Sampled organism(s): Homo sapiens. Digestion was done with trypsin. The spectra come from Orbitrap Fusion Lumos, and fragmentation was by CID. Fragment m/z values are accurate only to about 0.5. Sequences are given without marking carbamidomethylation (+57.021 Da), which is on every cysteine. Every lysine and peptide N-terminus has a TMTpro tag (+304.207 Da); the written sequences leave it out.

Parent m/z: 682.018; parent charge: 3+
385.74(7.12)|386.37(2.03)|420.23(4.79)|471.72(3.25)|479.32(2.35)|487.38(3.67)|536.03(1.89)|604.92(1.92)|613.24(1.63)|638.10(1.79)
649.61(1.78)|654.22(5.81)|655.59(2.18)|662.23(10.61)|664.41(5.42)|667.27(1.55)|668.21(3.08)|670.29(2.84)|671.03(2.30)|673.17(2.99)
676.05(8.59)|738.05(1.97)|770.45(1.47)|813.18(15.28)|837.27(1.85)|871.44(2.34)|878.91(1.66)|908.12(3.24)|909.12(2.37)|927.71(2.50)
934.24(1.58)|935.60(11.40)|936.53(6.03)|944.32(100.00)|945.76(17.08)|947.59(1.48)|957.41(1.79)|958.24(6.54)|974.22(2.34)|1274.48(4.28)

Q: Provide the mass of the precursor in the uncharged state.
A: The calculation (m/z − 1.00728) × 3 returns 2043.032 Da.

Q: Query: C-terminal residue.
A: Arginine [R].

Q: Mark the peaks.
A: y11^2+ at 813.18 | b11^2+ at 935.60 | prec-H2O^3+ at 676.05 | y3^2+ at 385.74 | y8^2+ at 654.22 | b1 at 420.23 | b9 at 1274.48 | b6^2+ at 487.38 | y5^2+ at 471.72

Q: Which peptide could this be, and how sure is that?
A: DGMEVHEGDKYR
Confidence: 99%

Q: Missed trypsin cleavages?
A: The sequence shows 1: after K10.

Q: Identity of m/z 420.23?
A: m/z: 420.23 | Ion: b1 | Description: the first residue (D), charge 1+

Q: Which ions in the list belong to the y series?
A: y3, y5, y8 and y11.

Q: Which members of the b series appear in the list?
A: b1, b6, b9 and b11.